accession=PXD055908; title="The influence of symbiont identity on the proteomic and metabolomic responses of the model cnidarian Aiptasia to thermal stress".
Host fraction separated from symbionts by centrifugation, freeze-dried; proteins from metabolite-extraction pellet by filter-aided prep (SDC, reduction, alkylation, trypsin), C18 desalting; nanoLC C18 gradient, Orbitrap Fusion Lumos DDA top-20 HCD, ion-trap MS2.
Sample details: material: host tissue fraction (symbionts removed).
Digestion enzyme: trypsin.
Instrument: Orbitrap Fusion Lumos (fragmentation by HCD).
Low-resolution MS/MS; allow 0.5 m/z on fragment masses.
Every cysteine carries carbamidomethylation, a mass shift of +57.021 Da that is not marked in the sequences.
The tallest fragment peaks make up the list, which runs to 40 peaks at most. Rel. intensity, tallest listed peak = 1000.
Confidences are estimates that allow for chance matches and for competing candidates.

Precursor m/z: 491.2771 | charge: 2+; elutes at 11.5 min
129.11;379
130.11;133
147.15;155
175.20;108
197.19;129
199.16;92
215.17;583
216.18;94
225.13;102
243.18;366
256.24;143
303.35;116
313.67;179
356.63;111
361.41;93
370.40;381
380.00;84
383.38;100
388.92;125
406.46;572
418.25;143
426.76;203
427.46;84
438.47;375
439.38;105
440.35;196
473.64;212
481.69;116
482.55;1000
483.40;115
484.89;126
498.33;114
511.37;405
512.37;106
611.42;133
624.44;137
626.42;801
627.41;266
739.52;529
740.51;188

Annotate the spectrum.
m/z 147.15: y1 +K
m/z 303.35: y2 +R
m/z 440.35: y3 +H
m/z 511.37: y4 +A
m/z 256.24: y4^2
m/z 626.42: y5 +D
m/z 739.52: y6 +I
m/z 370.40: y6^2
m/z 243.18: b2 +EL
m/z 129.11: y1-18
m/z 225.13: b2-18
m/z 215.17: a2
m/z 482.55: precursor-18^2
m/z 512.37: y4+i
m/z 627.41: y5+i
m/z 740.51: y6+i

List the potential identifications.
1. ELIDAHRK | 0.99

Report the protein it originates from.
Rootletin-like coiled-coil domain-containing protein (A0A913X998), residues 1217 to 1224.